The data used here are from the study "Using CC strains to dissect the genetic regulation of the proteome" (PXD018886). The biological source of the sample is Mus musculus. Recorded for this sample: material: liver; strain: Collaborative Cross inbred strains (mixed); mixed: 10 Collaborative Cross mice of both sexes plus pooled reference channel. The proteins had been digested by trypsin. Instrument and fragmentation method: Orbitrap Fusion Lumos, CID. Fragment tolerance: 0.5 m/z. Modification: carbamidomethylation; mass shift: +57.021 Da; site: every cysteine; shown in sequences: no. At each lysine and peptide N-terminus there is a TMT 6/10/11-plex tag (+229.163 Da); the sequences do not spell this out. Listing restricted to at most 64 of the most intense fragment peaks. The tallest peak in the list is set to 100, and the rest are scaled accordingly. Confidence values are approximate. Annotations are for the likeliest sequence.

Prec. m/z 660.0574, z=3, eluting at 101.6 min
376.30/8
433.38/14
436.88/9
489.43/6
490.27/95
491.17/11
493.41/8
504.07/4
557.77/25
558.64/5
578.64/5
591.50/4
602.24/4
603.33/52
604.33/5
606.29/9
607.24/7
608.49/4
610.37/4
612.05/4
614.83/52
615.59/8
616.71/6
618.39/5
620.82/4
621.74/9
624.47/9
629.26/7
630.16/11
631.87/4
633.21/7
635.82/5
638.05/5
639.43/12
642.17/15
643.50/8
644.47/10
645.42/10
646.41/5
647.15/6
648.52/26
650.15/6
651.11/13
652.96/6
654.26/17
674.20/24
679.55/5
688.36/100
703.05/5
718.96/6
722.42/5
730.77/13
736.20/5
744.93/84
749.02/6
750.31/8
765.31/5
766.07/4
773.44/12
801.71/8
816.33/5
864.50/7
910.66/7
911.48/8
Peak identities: y1 = 376.30 | y2 = 433.38 | b5 2+ = 436.88 | y3 = 490.27 | y3 13C = 491.17 | b6 2+ = 493.41 | b7 2+ = 557.77 | y4 = 603.33 | y4 13C = 604.33 | b8 2+ = 614.83 | parent-H2O 3+ = 654.26 | b9 2+ = 688.36 | b10 2+ = 744.93 | y5 = 750.31 | b11 2+ = 773.44 | b12 2+ = 801.71 | y6 = 864.50
Peptide call: RELLMLENFIGGK, 0.99
Modifications: only the fixed ones; Chemical formula: C84[13C]8H154N20[15N]2O23S; Calculated monoisotopic mass: 1977.1487 Da; Protein match: 2-aminomuconic semialdehyde dehydrogenase (Aldh8a1, Q8BH00); Position in protein: 5-17; Organism: Mus musculus